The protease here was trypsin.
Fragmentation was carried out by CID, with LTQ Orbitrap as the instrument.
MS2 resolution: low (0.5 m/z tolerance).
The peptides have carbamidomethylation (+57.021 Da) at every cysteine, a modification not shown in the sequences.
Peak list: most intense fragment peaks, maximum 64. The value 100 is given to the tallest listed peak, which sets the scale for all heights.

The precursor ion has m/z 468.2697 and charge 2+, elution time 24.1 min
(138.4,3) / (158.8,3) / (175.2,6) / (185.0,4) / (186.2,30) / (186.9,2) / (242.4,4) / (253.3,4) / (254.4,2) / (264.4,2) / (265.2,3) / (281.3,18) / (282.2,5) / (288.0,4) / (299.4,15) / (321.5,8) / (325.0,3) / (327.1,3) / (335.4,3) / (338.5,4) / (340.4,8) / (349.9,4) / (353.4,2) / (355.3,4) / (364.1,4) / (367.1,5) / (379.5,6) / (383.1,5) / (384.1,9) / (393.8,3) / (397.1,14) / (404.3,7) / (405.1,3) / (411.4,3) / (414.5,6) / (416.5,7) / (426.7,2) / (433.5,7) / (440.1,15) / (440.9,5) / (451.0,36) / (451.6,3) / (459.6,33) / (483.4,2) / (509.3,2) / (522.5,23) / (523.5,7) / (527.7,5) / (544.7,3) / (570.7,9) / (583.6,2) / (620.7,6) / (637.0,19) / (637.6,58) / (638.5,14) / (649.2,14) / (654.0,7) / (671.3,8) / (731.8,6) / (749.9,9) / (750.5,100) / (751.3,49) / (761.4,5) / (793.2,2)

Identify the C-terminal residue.
That is arginine (R).

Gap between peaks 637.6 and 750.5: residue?
Difference 112.9, in line with leucine or isoleucine (L/I) (residue mass 113.1).

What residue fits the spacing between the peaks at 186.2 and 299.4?
Spacing 113.2 -> leucine or isoleucine (L/I), residue mass 113.1.

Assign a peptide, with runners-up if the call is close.
GKLDSFLR (99%)

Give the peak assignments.
y6 750.5, y5 637.6, p-H2O++ 459.6, b2 186.2, y4 522.5, b3-H2O 281.3, b3 299.4, y7++ 440.1, y5 13C 638.5, y4 13C 523.5, b4 414.5, y1 175.2, b5-H2O 483.4

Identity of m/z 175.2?
Ion: y1. m/z: 175.2. Corresponds to the last residue (R), charge 1+.

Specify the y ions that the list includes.
y1, y4, y5, y6 and y7.

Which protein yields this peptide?
DUF1015 family protein (ACWI_06130, A0A1F2PLM5, Acetobacterium wieringae), residues 39 to 46 (not unique: other genes encoding it, 1).